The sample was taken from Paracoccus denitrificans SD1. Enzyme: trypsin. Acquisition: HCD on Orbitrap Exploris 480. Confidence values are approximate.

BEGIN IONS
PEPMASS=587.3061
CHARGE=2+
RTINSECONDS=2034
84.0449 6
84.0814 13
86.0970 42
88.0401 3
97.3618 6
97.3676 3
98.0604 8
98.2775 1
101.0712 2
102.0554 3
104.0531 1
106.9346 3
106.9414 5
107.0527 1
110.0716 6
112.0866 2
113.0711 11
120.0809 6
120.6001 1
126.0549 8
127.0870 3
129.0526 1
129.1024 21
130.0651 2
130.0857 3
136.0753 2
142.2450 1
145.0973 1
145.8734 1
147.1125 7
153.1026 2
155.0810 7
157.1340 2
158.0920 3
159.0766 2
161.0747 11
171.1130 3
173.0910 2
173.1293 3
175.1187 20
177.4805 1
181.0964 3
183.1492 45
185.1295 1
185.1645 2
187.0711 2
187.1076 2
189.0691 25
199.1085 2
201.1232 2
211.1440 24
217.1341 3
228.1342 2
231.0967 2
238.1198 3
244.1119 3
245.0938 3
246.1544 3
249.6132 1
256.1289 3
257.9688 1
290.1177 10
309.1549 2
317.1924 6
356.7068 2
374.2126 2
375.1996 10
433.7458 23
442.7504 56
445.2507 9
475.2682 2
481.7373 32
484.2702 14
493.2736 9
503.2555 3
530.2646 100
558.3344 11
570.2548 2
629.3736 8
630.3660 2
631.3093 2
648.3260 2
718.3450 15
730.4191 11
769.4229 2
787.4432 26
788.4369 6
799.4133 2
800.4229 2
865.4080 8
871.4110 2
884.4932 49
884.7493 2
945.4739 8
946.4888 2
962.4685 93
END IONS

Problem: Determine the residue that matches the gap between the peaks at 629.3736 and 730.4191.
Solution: The observed gap, 101.0455, agrees with the residue mass of threonine (T), 101.0477.

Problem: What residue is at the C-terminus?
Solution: R (arginine).

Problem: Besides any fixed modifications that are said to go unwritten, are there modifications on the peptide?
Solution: No, none.

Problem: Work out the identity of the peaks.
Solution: 84.04 -> imm(Q-NH3), 86.10 -> imm(L/I), 101.07 -> imm(Q), 104.05 -> imm(M), 112.09 -> imm(R-NH3), 158.09 -> y1-NH3, 161.07 -> a2, 175.12 -> y1, 189.07 -> b2, 238.12 -> internal TPG-H2O, 246.15 -> y2, 256.13 -> internal TPG, 290.12 -> b3, 317.19 -> y3, 356.71 -> y7-H2O^2+, 433.75 -> y9-H2O^2+, 442.75 -> y9^2+, 445.25 -> y4, 484.27 -> y10-H2O^2+, 493.27 -> y10^2+, 558.33 -> y5, 629.37 -> y6, 730.42 -> y7, 769.42 -> y8-H2O, 787.44 -> y8, 884.49 -> y9

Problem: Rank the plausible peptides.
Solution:
1. GMTPGTALQAAR [near certain, 99%]

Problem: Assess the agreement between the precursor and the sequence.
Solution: From the calculated m/z, 587.3059, an error of +0.4 ppm follows.

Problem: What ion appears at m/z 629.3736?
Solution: The annotation at m/z 629.3736 is y6, which stands for the last 6 residues (ALQAAR), charge 1+.